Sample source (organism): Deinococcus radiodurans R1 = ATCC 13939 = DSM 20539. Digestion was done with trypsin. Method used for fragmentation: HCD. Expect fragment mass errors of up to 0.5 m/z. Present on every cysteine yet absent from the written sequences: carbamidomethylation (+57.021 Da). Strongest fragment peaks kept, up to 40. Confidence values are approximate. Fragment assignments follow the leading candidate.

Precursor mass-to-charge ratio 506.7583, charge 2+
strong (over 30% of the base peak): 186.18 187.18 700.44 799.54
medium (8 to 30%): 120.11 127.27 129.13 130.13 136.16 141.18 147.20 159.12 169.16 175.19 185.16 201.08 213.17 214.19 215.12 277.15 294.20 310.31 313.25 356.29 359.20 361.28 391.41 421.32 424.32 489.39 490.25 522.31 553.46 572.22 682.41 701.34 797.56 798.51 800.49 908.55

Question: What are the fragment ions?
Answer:
m/z 120.11: imm(F)
m/z 129.13: y1-H2O
m/z 136.16: imm(Y)
m/z 147.20: y1
m/z 186.18: a2
m/z 214.19: b2
m/z 310.31: y2
m/z 313.25: b3
m/z 421.32: y3-H2O
m/z 553.46: y4
m/z 682.41: y5-H2O
m/z 700.44: y5
m/z 701.34: y5 13C
m/z 799.54: y6
m/z 800.49: y6 13C

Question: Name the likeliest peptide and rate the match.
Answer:
- NVVFNEYK (0.99)

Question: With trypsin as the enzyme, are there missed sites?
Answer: None present.

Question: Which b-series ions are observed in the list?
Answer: b2 and b3.

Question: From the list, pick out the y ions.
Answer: y1, y2, y4, y5 and y6.